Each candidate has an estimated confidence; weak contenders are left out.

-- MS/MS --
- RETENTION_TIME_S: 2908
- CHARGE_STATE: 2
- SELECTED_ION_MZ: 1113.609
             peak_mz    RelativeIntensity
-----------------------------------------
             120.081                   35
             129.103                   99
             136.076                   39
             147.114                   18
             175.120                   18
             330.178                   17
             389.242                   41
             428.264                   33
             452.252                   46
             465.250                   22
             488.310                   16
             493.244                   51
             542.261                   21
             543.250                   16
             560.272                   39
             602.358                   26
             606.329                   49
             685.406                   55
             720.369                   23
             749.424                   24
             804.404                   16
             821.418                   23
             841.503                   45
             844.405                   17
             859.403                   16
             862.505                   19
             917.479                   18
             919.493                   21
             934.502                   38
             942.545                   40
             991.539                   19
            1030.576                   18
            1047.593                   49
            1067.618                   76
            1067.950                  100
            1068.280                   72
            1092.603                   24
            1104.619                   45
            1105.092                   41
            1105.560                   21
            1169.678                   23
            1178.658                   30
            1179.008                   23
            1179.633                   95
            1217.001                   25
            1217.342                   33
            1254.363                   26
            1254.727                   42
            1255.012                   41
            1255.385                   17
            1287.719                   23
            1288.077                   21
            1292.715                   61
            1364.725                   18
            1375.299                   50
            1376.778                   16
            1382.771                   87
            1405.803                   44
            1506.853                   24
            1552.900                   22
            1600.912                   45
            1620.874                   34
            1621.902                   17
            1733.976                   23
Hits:
1) SGKGYLNTLISTELFNVLEK - 0.99
PTMs: none; Formula: C101H164N24O32; Explained intensity: 49%; Backbone bonds with an ion: 15 of 19; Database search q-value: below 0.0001; Protein match: Phosphoribosylaminoimidazole-succinocarboxamide synthase (purC, Q6LZT3); Protein positions: 53-72; Species: Methanococcus maripaludis; Measured neutral mass: 2225.203 Da; Residues the ladder does not order: S1-G4, L18-E19
Ions assigned: 129.103 -> y1-H2O, 1179.633 -> y10, 1292.715 -> y11, 493.244 -> b5, 1047.593 -> b10, 606.329 -> b6, 1104.619 -> precursor-H2O(2+), 1405.803 -> y12, 389.242 -> y3, 1105.092 -> precursor-NH3(2+), 136.076 -> imm Y, 934.502 -> b9, 120.081 -> imm F, 1620.874 -> y14, 602.358 -> y5, 1506.853 -> y13, 749.424 -> y6, 1092.603 -> y9, 821.418 -> b8, 720.369 -> b7, 1733.976 -> y15, 465.250 -> a5, 919.493 -> b17(2+), 862.505 -> y7, 991.539 -> y8, 147.114 -> y1, 917.479 -> b9-NH3, 1030.576 -> b10-NH3, 1364.725 -> b13, 330.178 -> b4, 488.310 -> y4, 804.404 -> b8-NH3

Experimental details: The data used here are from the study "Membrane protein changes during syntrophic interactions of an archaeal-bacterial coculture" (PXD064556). Species listed for the study: Nitratidesulfovibrio vulgaris str. Hildenborough and Methanococcus maripaludis S2. Sample details: material: whole cells; medium: CCMA medium, anaerobic, 37 °C; time: stationary phase. Protein cleavage by trypsin. Mass spectrometer: Orbitrap Exploris 480. Fragmentation method: HCD.